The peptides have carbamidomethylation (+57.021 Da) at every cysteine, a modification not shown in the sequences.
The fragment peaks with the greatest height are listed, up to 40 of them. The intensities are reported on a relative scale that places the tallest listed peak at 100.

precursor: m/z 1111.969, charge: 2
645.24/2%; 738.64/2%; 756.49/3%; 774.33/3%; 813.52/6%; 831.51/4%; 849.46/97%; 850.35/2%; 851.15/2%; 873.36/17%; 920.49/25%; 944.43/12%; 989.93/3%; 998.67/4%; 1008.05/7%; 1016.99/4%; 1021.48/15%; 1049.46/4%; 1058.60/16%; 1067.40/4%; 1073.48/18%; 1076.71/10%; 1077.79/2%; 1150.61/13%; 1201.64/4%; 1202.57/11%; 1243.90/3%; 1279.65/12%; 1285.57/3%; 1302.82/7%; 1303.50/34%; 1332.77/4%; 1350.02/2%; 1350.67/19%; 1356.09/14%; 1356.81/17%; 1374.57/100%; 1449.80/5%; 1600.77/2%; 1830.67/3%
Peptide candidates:
  Q[+0.9840]GEEEAEVAEETAPETETTTA, firm
Formula: C89H139N21O45
Protein match: Small ribosomal subunit protein uS2 (rpsB, P21464)
Annotated peaks: b(6) 645.24 | b(7) 774.33 | y(8)-H2O 831.51 | y(8) 849.46 | y(8) isotope 850.35 | b(8) 873.36 | y(9) 920.49 | b(9) 944.43 | y(10) 1021.48 | b(10) 1073.48 | y(11) 1150.61 | b(11) 1202.57 | y(12) 1279.65 | b(12)-H2O 1285.57 | b(12) 1303.50 | y(13)-H2O 1332.77 | y(13) 1350.67 | b(13) 1374.57 | y(14) 1449.80 | b(15) 1600.77 | b(17) 1830.67

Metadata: Taxonomy: Bacillus subtilis subsp. subtilis str. 168. The sample: strain: 168; material: cells; medium: LB; extract: anti-FLAG affinity pull-down, in-gel tryptic digest. Digestion: trypsin. The peptides were measured on Q Exactive Plus. The fragment scans are low resolution (about ±0.5 m/z).